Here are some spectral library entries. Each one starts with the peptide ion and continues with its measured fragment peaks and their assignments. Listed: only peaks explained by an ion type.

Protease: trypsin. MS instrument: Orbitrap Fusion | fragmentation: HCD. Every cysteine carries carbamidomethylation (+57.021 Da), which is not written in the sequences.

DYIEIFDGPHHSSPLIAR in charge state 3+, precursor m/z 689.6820
175.119 128 y1+
215.139 165 int IE-CO
243.134 218 int IE
251.103 999 a2+
279.098 534 b2+
392.182 161 b3+
521.225 152 b4+
586.321 480 y11++
643.834 143 y12++
717.369 524 y13++
743.441 221 y7+
773.911 552 y14++
829.427 225 y15-H2O++
838.432 713 y15++
880.500 214 y8+
894.973 350 y16++
Est. probability: 99%